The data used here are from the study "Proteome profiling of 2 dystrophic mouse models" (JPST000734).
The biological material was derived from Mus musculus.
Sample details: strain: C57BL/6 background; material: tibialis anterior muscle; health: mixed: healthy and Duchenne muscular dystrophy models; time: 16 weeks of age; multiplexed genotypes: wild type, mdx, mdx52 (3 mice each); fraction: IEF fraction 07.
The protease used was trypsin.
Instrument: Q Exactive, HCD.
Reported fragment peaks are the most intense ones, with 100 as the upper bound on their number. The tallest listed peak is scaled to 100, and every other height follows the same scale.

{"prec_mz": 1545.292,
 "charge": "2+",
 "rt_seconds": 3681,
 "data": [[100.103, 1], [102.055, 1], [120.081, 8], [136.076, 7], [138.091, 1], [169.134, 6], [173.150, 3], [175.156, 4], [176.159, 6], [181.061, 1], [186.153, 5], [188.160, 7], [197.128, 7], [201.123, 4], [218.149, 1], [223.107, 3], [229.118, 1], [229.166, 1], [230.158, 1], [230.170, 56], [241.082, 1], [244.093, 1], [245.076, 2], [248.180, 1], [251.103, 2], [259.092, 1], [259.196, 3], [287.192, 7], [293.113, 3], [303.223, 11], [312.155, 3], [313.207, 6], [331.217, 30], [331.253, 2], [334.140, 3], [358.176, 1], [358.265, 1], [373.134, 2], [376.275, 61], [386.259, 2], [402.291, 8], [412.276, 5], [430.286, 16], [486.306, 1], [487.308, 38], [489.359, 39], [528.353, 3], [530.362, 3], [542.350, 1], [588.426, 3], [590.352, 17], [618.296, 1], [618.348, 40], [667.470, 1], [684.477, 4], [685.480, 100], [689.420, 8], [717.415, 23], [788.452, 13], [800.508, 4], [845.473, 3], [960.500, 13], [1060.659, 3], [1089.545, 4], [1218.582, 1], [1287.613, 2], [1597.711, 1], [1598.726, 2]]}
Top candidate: [+229.1629]-TVGMVAGDEESYEVFADLFDPVIK[+229.1629] - 99%
Calculated monoisotopic mass: 3088.5721 Da | Cleavages seen: 17 of 23 | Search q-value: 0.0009 | Neutral mass: 3088.569 Da | Order not fixed by the main ion series: S11-E13, V14-D17, L18-F19
Interpreted peaks: imm. E 102.06; imm. F 120.08; imm. Y 136.08; int. PV-CO 169.13; int. PV 197.13; int. EV-CO 201.12; int. SY-CO 223.11; int. EV 229.12; whole tag 230.17; int. EE-H2O 241.08; int. AGD 244.09; int. DE 245.08; int. SY 251.10; int. EE 259.09; int. YE 293.11; a1+ 303.22; int. DPV 312.16; b1+ 331.22; int. FAD 334.14; y1-H2O+ 358.27; int. AGDE 373.13; y1+ 376.28; a2+ 402.29; b2-H2O+ 412.28; b2+ 430.29; b3+ 487.31; y2+ 489.36; y3+ 588.43; a4+ 590.35; b4+ 618.35; y4-H2O+ 667.47; y4+ 685.48; a5+ 689.42; b5+ 717.42; b6+ 788.45; y5+ 800.51; b7+ 845.47; b8+ 960.50; y7+ 1060.66; b9+ 1089.55; b10+ 1218.58; b11-H2O+ 1287.61; b13+ 1597.71